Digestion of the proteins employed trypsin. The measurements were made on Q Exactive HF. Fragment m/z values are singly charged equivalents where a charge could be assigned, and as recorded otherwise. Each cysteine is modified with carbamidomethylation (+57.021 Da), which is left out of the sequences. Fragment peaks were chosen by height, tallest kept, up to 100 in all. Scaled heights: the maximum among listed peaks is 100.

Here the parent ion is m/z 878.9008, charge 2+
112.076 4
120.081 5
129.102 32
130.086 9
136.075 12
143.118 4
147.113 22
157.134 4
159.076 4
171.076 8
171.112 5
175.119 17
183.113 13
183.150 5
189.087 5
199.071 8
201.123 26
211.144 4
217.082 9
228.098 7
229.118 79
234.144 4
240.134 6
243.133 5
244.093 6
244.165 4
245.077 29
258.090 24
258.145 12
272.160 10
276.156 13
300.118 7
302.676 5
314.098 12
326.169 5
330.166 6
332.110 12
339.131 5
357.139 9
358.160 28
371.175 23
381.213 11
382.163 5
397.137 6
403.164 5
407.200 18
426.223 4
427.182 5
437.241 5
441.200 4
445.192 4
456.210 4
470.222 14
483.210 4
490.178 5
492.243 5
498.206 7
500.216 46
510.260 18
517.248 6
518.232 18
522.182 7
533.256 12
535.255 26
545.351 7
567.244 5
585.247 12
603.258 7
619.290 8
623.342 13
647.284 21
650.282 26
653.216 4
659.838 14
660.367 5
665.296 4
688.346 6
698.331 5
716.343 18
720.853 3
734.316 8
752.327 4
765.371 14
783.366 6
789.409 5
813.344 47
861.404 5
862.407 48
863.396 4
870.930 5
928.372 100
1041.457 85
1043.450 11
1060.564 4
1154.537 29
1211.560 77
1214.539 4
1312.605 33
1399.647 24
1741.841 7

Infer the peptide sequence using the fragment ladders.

The precursor sits at m/z 878.9008 with charge 2+, so the neutral mass is 1755.787 Da.

Take water plus a proton (19.018) as the start and read the y series from the C-terminus:
y1 147.113: +128.095 = K
y2 276.156: +129.043 = E
y3 407.200: +131.044 = M
y4 535.255: +128.055 = Q
y5 650.282: +115.027 = D
y6 813.344: +163.062 = Y
y7 928.372: +115.028 = D
y8 1041.457: +113.085 = L/I
y9 1154.537: +113.080 = L/I
y10 1211.560: +57.023 = G
y11 1312.605: +101.045 = T
y12 1399.647: +87.042 = S
Intact peptide (MH+) less the final y ion: 357.15 = an open gap

Reading the b ions from the N-terminus, with a proton (1.007) as the start:
b2 229.118: +228.111 = possibly D + L/I, or E + V, or M + P (order not shown)
b3 358.160: +129.042 = E
b4 445.192: +87.032 = S
b6 603.258: +158.066 = possibly A + S, or G + T (order not shown)
b7 716.343: +113.085 = L/I

Putting the steps together: <gap 228.111>ESTGLLDYDQMEK. This is not a full sequence. Leu and Ile weigh the same, so both are written L.

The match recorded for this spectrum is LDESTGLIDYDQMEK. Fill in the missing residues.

228.111 Da is LD, whose residues add up to 228.111.
The peptide's calculated mass is 1755.787 Da.

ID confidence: 0.99
Fragment ions:
147.11	y1
276.16	y2
407.20	y3
535.26	y4
650.28	y5
813.34	y6
928.37	y7
1041.46	y8
1154.54	y9
1211.56	y10
1312.61	y11
1399.65	y12
229.12	b2
358.16	b3
445.19	b4
603.26	b6
716.34	b7
129.10	y1-H2O
130.09	y1-NH3
258.15	y2-H2O
517.25	y4-H2O
518.23	y4-NH3
427.18	b4-H2O
585.25	b6-H2O
698.33	b7-H2O
201.12	a2
330.17	a3
688.35	a7
143.12	internal-GL-CO
159.08	internal-TG
171.08	internal-ST-H2O
171.11	internal-GL
189.09	internal-ST
199.07	internal-ES-H2O
217.08	internal-ES
244.09	internal-DQ
245.08	internal-DE
272.16	internal-TGL
314.10	internal-DES-H2O
332.11	internal-DES
522.18	internal-DYDQ
136.08	immonium Y